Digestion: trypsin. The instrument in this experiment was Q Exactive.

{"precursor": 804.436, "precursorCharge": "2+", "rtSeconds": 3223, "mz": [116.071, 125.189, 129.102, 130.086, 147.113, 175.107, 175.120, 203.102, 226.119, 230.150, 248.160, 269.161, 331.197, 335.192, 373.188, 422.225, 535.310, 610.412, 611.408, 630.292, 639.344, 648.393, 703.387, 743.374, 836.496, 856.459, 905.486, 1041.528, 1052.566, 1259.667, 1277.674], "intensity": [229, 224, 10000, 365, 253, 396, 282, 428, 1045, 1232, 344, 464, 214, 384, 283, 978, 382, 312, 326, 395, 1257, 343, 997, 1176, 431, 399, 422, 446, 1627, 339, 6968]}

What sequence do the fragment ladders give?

The uncharged mass of the precursor at m/z 804.436 (2+) is 1606.857 Da.

From the C-terminus, the y series, with water plus one proton (19.018) as its origin:
y1 147.113: +128.095 = K
y2 248.160: +101.047 = T
y3 335.192: +87.032 = S
y4 422.225: +87.033 = S
y5 535.310: +113.085 = L/I
y6 648.393: +113.083 = L/I
y8 905.486: +257.093 = perhaps C(+57.02) + P, or E + Q (order unknown)
y9 1052.566: +147.080 = F
y11 1277.674: +225.108 = perhaps P + Q (order unknown)
Subtracting the last y ion from MH+: 330.19 = an unread stretch

b ions: N-terminus first, starting mass one proton (1.007):
b2 203.102: +202.095 = perhaps A + M, or T + T (order unknown)
b3 331.197: +128.095 = K
b? 703.387: +372.190 = an unread stretch

Partial sequence: <202.095>K<225.108>F<257.093>LLSSTK. L is written for L/I.

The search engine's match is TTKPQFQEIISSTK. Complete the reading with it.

TT weighs 202.095, for the gap of 202.095.
PQ weighs 225.111, for the gap of 225.108.
QE weighs 257.101, for the gap of 257.093.
The whole peptide comes to 1606.857 Da, against 1606.857 measured.

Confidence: very strong
Peak labels: y1-H2O = 129.102; y1-NH3 = 130.086; y1 = 147.113; a2 = 175.107; b2 = 203.102; int(PQ) = 226.119; y2-H2O = 230.150; y2 = 248.160; b3 = 331.197; y3 = 335.192; int(PQF) = 373.188; y4 = 422.225; y5 = 535.310; int(PQFQE) = 630.292; y11 2+ = 639.344; y6 = 648.393; b6 = 703.387; int(PQFQEI) = 743.374; y8 = 905.486; y9 = 1052.566; y11-H2O = 1259.667; y11 = 1277.674